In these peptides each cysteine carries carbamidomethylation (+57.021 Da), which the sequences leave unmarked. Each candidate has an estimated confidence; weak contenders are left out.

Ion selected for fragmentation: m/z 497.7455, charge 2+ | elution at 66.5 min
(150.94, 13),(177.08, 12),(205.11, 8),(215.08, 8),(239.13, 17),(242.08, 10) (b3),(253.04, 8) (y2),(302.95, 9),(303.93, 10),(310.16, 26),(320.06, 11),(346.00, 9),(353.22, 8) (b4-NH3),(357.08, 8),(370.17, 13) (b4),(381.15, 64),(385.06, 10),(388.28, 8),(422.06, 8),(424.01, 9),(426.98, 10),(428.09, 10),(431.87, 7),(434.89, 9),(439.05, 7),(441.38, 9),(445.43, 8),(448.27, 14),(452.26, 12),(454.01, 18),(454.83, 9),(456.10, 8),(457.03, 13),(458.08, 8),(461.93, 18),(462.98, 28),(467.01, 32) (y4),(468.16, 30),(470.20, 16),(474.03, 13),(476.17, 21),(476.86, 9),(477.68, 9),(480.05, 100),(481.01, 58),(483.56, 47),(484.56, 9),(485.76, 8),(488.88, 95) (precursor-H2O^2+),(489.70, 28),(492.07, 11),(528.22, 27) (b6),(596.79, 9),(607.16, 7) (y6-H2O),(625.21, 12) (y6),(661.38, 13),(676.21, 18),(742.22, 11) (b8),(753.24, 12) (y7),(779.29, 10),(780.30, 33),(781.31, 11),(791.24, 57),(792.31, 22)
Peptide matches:
- GLAQGTDVSF | 0.95
PTMs: none | Molecular formula: C43H67N11O16 | Calculated monoisotopic mass: 993.4767 Da | Share of listed intensity explained: 20% | From protein: Large ribosomal subunit protein uL16 (rplP, P0ADY9) | Neutral mass: 993.476 Da | Order taken from the database: G1-A3, G5-T6, D7-V8, S9-F10

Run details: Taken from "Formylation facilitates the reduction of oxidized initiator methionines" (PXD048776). organism=Escherichia coli. Experimental condition: method: C18 nanoLC, Orbitrap Fusion Lumos, positive mode, DDA CID. Peptides were produced with trypsin as the protease. Ions fragmented via CID. MS2 resolution: low (0.5 m/z tolerance).